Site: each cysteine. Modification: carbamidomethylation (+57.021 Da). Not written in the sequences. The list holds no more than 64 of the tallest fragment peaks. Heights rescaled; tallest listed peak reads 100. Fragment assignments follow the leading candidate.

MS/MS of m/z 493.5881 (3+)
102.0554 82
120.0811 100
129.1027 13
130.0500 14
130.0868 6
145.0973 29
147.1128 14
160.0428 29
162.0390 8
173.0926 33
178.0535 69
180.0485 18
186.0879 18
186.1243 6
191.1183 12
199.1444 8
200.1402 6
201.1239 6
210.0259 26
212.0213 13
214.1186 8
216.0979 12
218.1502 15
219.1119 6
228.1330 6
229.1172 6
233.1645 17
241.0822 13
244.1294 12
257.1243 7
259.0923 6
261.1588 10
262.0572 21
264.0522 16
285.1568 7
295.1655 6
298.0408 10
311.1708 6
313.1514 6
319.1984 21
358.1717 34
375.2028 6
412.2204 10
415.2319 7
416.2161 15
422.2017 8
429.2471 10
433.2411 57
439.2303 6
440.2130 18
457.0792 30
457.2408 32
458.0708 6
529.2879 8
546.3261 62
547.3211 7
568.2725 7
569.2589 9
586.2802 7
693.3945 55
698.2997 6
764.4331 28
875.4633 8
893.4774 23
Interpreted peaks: y1 +K at 147.1128, y2 +A at 218.1502, y3 +T at 319.1984, y4 +N at 433.2411, y5 +I at 546.3261, y6 +F at 693.3945, y7 +A at 764.4331, y8 +E at 893.4774, b2 +TA at 173.0926, b3 +A at 244.1294, b4 +N at 358.1717, b5 +V at 457.2408, b6 +E at 586.2802, y1-H2O at 129.1027, y1-NH3 at 130.0868, y2-H2O at 200.1402, y2-NH3 at 201.1239, y4-H2O at 415.2319, y4-NH3 at 416.2161, y8-H2O at 875.4633, b5-H2O at 439.2303, b5-NH3 at 440.2130, b6-H2O at 568.2725, b6-NH3 at 569.2589, b7-NH3 at 698.2997, a2 at 145.0973, a5 at 429.2471, AN internal at 186.0879, NV-CO internal at 186.1243, AF-CO internal at 191.1183, NV internal at 214.1186, NT internal at 216.0979, AF internal at 219.1119, IN internal at 228.1330, VE internal at 229.1172, FI-CO internal at 233.1645, EE-H2O internal at 241.0822, AAN internal at 257.1243, EE internal at 259.0923, FI internal at 261.1588, ANV internal at 285.1568, FIN internal at 375.2028, E immonium at 102.0554, F immonium at 120.0811
Candidate: TAANVEEAFINTAK (confidence 0.99)
Elemental formula: C64H103N17O23
Calculated mass: 1477.7413 Da
Cleavages seen: 12 of 13

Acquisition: enzyme=trypsin. Run on Q Exactive, fragmented with HCD.